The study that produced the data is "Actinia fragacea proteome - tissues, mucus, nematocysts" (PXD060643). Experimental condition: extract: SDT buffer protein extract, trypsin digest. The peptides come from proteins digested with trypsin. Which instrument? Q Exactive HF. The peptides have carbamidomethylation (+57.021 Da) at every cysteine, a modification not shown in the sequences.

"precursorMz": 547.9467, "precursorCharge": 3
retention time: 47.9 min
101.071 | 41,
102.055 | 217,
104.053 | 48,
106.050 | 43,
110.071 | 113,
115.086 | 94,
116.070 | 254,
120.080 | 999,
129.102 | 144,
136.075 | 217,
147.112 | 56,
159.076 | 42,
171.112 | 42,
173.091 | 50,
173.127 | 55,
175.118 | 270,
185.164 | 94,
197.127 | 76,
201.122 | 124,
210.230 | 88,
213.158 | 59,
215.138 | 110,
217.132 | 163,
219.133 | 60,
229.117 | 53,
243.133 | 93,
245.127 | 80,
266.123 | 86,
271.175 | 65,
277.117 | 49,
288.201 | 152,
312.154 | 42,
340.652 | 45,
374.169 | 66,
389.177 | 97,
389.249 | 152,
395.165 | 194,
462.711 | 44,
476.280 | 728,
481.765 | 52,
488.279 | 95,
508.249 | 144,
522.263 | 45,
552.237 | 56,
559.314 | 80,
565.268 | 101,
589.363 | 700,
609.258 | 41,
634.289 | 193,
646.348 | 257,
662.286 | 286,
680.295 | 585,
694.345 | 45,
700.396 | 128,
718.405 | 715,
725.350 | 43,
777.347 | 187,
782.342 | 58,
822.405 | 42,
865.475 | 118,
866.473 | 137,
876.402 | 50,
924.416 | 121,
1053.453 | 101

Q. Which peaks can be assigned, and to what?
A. {"y1 +R": 175.118, "y2 +I": 288.201, "y3 +T": 389.249, "y4 +S": 476.280, "y5 +I": 589.363, "y6 +E": 718.405, "y7 +F": 865.475, "y8(2+) +P": 481.765, "b3 +AGH": 266.123, "b4 +E": 395.165, "b5 +I": 508.249, "b6 +G": 565.268, "b7 +D": 680.295, "b7(2+)": 340.652, "b8 +P": 777.347, "b8(2+)": 389.177, "b9 +F": 924.416, "b9(2+)": 462.711, "b10 +E": 1053.453, "y2-17": 271.175, "y6-18": 700.396, "b7-18": 662.286, "b14-18(2+)": 725.350, "a2": 101.071, "int(IG)": 171.112, "int(IS-28)": 173.127, "int(TI-18)": 197.127, "int(IS)": 201.122, "int(TI)": 215.138, "int(PF-28)": 217.132, "int(EI)": 243.133, "int(PF)": 245.127, "int(FE)": 277.117, "int(PFE)": 374.169, "imm(E)": 102.055, "imm(H)": 110.071, "imm(F)": 120.080}

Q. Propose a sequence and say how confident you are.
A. AGHEIGDPFEISTIR
Confidence: 0.99

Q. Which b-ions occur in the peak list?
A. b3, b4, b5, b6, b7, b8, b9 and b10.

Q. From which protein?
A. Aminopeptidase W07G4.4 (LOC116302420, A0A6P8IMG4, Actinia tenebrosa), residues 410 to 424.

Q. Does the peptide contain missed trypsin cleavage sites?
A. The peptide contains none.

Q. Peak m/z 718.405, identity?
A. Identity of m/z 718.405: y6 - the last 6 residues (EISTIR), charge 1+.